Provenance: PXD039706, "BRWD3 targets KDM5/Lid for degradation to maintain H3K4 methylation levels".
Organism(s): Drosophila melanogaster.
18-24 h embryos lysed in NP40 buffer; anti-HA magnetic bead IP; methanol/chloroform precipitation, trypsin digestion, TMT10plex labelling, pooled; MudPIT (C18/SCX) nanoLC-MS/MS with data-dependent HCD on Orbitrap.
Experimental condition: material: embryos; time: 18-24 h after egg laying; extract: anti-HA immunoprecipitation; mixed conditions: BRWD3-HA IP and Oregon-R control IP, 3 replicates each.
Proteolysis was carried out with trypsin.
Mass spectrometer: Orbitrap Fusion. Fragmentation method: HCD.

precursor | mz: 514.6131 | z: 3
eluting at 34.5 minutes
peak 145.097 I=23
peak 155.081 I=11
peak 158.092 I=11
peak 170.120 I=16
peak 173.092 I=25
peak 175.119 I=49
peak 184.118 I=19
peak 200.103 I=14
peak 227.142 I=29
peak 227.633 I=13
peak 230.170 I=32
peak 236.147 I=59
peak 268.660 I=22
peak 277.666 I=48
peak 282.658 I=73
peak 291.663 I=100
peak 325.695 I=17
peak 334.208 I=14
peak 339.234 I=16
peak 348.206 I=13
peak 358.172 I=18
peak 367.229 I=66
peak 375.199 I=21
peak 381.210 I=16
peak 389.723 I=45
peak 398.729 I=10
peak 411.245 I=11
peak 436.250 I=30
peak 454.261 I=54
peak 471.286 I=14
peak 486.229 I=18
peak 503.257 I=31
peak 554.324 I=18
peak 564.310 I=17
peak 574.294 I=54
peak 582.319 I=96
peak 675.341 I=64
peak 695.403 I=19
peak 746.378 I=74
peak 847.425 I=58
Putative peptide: (tmt)-HSQLTATAQAER (99%)
Chemical formula: C61[13C]4H109N20[15N]O22
Explained intensity: 82%
Source protein: Protein lava lamp (lva, Q8MSS1)
Protein positions: 1514-1525
Observed mass: 1540.817 Da
Residues the ladder does not order: A10-E11
Interpreted peaks: internal TA-CO = 145.097, internal TA-H2O = 155.081, y1-NH3 = 158.092, internal TA = 173.092, y1 = 175.119, b1²⁺ = 184.118, internal AQ = 200.103, b2²⁺ = 227.633, whole tag = 230.170, b3-H2O²⁺ = 282.658, b3²⁺ = 291.663, a1 = 339.234, b4²⁺ = 348.206, y3-NH3 = 358.172, b1 = 367.229, y3 = 375.199, b5-H2O²⁺ = 389.723, b5²⁺ = 398.729, b2-H2O = 436.250, b2 = 454.261, y4-NH3 = 486.229, y4 = 503.257, a3 = 554.324, b3-H2O = 564.310, y5 = 574.294, b3 = 582.319, y6 = 675.341, b4 = 695.403, y7 = 746.378, y8 = 847.425